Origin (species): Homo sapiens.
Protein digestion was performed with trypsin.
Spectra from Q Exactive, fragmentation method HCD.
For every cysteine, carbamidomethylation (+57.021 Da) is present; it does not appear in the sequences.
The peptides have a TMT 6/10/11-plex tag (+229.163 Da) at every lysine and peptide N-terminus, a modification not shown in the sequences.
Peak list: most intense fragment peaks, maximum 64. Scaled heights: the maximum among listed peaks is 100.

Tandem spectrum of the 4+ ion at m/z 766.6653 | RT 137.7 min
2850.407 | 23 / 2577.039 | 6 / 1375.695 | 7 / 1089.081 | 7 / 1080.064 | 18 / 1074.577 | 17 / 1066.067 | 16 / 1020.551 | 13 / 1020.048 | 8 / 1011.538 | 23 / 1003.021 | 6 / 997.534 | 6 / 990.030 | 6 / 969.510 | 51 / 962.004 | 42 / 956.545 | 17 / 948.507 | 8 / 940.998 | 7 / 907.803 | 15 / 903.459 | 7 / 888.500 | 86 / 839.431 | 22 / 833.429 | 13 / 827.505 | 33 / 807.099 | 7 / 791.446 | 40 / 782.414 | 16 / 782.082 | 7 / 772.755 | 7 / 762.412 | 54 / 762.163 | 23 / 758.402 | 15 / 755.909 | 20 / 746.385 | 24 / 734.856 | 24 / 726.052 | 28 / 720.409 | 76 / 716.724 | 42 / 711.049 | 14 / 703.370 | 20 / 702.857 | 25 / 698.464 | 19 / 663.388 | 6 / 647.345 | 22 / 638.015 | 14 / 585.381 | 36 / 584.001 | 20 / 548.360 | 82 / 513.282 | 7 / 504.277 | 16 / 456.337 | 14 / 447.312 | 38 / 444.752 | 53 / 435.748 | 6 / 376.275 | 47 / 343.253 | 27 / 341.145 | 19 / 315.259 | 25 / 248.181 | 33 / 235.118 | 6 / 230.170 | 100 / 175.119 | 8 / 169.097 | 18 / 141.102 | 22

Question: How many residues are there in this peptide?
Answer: Its length is 23 residues.

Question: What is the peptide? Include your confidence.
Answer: ILELEEENDRLRAEVHPAGDTAK
Estimated confidence: 0.99

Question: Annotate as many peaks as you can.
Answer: PA-CO internal at 141.102; PA internal at 169.097; whole tag at 230.170; HP internal at 235.118; a1 at 315.259; PAGD internal at 341.145; b1 at 343.253; y1 at 376.275; y7-H2O++ at 435.748; y7++ at 444.752; y2 at 447.312; b2 at 456.337; y8-H2O++ at 504.277; y8++ at 513.282; y3 at 548.360; y14+++ at 584.001; b3 at 585.381; b14+++ at 647.345; y4 at 663.388; b4 at 698.464; y17+++ at 703.370; y5 at 720.409; b16+++ at 726.052; y18+++ at 746.385; b17+++ at 758.402; precursor-H2O++++ at 762.163; precursor-NH3++++ at 762.412; b18+++ at 782.082; b18+++ isotope at 782.414; y6 at 791.446; b5 at 827.505; b20+++ at 839.431; y7 at 888.500; y22+++ at 907.803; b6 at 956.545; b14-NH3++ at 962.004; y16++ at 990.030; b15-NH3++ at 1011.538; b15++ at 1020.048; b15++ isotope at 1020.551; b16-NH3++ at 1080.064

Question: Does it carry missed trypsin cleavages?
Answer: Cleavage did not occur after R10 and R12; the total is 2.

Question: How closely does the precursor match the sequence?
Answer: The theoretical m/z is 766.6673, which gives an error of -2.7 ppm.

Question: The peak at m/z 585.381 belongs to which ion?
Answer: The peak at m/z 585.381 is assigned to b3, which represents the first 3 residues (ILE), charge 1+.